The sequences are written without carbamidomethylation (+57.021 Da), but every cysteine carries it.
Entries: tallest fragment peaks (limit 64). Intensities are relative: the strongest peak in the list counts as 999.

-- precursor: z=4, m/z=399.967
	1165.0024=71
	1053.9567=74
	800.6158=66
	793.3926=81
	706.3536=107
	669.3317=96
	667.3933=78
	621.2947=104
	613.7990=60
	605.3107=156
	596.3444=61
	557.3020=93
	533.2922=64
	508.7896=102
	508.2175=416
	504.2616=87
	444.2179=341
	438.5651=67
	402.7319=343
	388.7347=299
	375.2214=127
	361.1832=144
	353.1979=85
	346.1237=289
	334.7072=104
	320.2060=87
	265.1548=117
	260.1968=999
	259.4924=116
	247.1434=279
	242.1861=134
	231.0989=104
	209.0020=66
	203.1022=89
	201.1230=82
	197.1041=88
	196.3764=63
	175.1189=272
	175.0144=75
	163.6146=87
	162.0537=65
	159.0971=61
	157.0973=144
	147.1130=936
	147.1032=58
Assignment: RGRPISHSTTEDLK
Confidence: 0.99
Other candidates: none found
Modified residues: none | Molecular formula: C66H113N23O23 | Theoretical neutral mass: 1595.8380 Da | Matched intensity: 52% | Backbone bonds with an ion: 8 of 13 | Measured neutral mass: 1595.839 Da | Residues the ladder does not order: R1-S6
Assigned peaks:
y1+ 147.1130
b2-NH3+ 197.1041
IS internal 201.1230
TT internal 203.1022
TE internal 231.0989
y2-H2O+ 242.1861
y2+ 260.1968
TED internal 346.1237
b3-NH3+ 353.1979
y3+ 375.2214
b7++ 402.7319
y4+ 504.2616
y5+ 605.3107
b6+ 667.3933
b12++ 669.3317
y6+ 706.3536
y7+ 793.3926

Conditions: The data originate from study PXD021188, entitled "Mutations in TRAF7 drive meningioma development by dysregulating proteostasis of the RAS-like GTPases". Sample organism: Homo sapiens. Conditions of this sample: material: primary meningeal cells; extract: tryptic digest, total proteome. The protein sample was treated with trypsin for digestion. Data were collected on Q Exactive HF.